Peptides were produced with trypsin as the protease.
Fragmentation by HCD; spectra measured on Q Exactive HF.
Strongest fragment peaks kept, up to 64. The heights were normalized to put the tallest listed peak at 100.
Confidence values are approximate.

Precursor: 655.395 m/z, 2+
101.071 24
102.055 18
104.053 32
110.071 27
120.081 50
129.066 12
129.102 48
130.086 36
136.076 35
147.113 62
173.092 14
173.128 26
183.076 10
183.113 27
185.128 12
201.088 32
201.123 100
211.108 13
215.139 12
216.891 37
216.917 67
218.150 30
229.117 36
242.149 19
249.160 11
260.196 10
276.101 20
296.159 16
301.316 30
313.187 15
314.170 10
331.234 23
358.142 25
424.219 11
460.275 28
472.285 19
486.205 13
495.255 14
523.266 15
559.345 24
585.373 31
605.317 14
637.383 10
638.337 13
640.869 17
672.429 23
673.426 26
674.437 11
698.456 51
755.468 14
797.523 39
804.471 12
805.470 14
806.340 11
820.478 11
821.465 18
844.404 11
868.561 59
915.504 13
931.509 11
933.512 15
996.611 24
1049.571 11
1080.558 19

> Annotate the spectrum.
  868.561 y8
  698.456 y6
  797.523 y7
  201.088 b2
  585.373 y5
  996.611 y9
  101.071 Q immonium
  472.285 y4
  102.055 a1
  821.465 b8-17
  296.159 b3-18
  313.187 internal-ALQ
  495.255 b5-18
  173.092 a2
  820.478 b8-18
  424.219 b4-18
  183.076 b2-18
  314.170 b3

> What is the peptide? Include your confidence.
EALQAVILSLPR, probability 0.99
Probably mixed in: EVM(ox)QMLVELAK, 2+, precursor 653.84. Ions: y1 147.113, y2 218.150, b2 229.117, y3 331.234, y4 460.275, y5 559.345, y6 672.429